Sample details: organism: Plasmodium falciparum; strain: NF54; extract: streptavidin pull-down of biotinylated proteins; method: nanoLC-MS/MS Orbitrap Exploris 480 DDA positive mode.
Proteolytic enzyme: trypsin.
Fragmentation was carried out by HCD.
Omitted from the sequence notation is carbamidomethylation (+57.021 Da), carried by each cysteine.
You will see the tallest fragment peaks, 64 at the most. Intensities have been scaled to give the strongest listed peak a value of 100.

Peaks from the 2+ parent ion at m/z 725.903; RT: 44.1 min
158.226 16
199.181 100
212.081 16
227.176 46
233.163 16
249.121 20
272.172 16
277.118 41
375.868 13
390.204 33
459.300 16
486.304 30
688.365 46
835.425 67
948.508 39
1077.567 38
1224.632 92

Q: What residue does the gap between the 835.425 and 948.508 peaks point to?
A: The match is leucine or isoleucine (L/I): gap 113.083, residue mass 113.084.

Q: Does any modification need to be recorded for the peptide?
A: No modification to report.

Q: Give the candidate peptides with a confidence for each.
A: IIFELFSDITPR
Confidence: 99%
Close rivals: none

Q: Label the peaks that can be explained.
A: 199.181: a2, 227.176: b2, 272.172: y2, 277.118: int. FE, 390.204: int. IFE, 486.304: y4, 688.365: y6, 835.425: y7, 948.508: y8, 1077.567: y9, 1224.632: y10

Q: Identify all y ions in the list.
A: y2, y4, y6, y7, y8, y9 and y10.

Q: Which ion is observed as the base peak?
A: m/z 199.181 = a2; the first 2 residues (II), charge 1+, minus CO.